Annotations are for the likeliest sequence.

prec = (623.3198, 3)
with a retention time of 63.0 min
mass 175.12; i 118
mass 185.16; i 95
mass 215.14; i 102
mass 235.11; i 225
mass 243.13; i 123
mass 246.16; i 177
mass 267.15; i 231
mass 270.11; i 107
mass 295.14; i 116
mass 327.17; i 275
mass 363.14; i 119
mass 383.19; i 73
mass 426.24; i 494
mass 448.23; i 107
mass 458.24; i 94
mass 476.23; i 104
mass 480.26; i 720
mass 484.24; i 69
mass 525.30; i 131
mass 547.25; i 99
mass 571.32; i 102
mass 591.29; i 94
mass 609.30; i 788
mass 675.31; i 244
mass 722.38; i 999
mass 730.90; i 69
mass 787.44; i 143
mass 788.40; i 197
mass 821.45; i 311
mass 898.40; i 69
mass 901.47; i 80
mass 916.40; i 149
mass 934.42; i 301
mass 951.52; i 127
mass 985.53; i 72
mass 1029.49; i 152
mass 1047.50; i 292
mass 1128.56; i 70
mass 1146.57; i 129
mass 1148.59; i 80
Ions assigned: 175.12: y1 +R, 480.26: y4 +GTF, 609.30: y5 +E, 722.38: y6 +L, 821.45: y7 +V, 270.11: b3 +GPD, 383.19: b4 +L, 484.24: b5 +T, 934.42: b9, 1047.50: b10 +L, 1146.57: b11 +V, 591.29: y5-H2O, 916.40: b9-H2O, 1029.49: b10-H2O, 1128.56: b11-H2O, 215.14: internal-LT, 243.13: internal-EL
Top candidate: GPDLTTYGELVLEGTFR
ID confidence: confident, 99%
Lower-ranked matches: -
Modifications: none
Formula: C84H130N20O28
Monoisotopic mass: 1866.9363 Da
Matched intensity: 57%
Bonds covered: 9 of 16
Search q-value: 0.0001
From protein: Pleckstrin homology domain-containing family G member 3 (PLEKHG3, A1L390)
Species: Homo sapiens
Measured neutral mass: 1866.938 Da

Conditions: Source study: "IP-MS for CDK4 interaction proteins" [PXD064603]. The sample originates from Homo sapiens. Sample conditions: strain: HEK-293T; material: cells; genotype: Flag-CDK4 overexpression; treatment: anti-Flag immunoprecipitation; time: 48 h after transfection; extract: Flag M2-agarose pull-down, SDS-PAGE. The sample was digested using trypsin. Acquired on Orbitrap Fusion Lumos with HCD.